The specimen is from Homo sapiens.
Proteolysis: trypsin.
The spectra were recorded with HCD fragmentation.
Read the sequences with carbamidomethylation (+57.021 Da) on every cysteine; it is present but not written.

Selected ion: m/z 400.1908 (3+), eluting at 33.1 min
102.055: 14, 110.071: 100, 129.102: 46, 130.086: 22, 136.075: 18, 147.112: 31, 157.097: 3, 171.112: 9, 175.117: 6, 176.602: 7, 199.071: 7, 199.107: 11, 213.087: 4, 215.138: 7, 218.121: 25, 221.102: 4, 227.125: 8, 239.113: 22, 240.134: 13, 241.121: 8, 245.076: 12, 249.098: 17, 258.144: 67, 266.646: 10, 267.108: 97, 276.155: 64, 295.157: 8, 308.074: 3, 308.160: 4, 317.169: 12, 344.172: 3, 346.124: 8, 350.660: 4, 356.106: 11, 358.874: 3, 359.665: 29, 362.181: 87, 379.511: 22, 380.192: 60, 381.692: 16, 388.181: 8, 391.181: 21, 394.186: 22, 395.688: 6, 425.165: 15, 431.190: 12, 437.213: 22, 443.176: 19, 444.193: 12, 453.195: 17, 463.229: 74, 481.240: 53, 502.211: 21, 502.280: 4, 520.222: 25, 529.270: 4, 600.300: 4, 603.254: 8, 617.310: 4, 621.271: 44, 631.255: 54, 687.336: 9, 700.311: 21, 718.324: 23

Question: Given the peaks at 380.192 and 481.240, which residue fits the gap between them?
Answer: The gap comes to 101.048. The residue that fits is threonine (T), residue mass 101.048.

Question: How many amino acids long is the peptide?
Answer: It has 10 residues.

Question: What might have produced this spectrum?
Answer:
* HELTPTEDEK	very high, 99%

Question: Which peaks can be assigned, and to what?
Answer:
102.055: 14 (E immonium), 110.071: 100 (H immonium), 129.102: 46 (y(1)-H2O+), 130.086: 22 (y(1)-NH3+), 136.075: 18 (?), 147.112: 31 (y(1)+), 157.097: 3 (?), 171.112: 9 (internal TP-CO), 175.117: 6 (?), 176.602: 7 (?), 199.071: 7 (?), 199.107: 11 (internal TP), 213.087: 4 (?), 215.138: 7 (internal LT), 218.121: 25 (?), 221.102: 4 (?), 227.125: 8 (?), 239.113: 22 (a(2)+), 240.134: 13 (?), 241.121: 8 (b(4)++), 245.076: 12 (internal ED), 249.098: 17 (b(2)-H2O+), 258.144: 67 (y(2)-H2O+), 266.646: 10 (?), 267.108: 97 (b(2)+), 276.155: 64 (y(2)+), 295.157: 8 (?), 308.074: 3 (?), 308.160: 4 (?), 317.169: 12 (?), 344.172: 3 (?), 346.124: 8 (internal TED), 350.660: 4 (y(6)-H2O++), 356.106: 11 (?), 358.874: 3 (?), 359.665: 29 (y(6)++), 362.181: 87 (b(3)-H2O+), 379.511: 22 (?), 380.192: 60 (b(3)+), 381.692: 16 (?), 388.181: 8 (?), 391.181: 21 (y(3)+), 394.186: 22 (parent-H2O+++), 395.688: 6 (b(7)-H2O++), 425.165: 15 (?), 431.190: 12 (?), 437.213: 22 (?), 443.176: 19 (internal PTED), 444.193: 12 (?), 453.195: 17 (?), 463.229: 74 (b(4)-H2O+), 481.240: 53 (b(4)+), 502.211: 21 (y(4)-H2O+), 502.280: 4 (?), 520.222: 25 (y(4)+), 529.270: 4 (?), 600.300: 4 (?), 603.254: 8 (?), 617.310: 4 (?), 621.271: 44 (y(5)+), 631.255: 54 (?), 687.336: 9 (?), 700.311: 21 (y(6)-H2O+), 718.324: 23 (y(6)+)

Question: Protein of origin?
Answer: Sodium/hydrogen exchanger 3 (SLC9A3, P48764), residues 638 to 647.

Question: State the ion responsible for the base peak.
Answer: What appears at m/z 110.071 is H immonium, namely the immonium ion of histidine.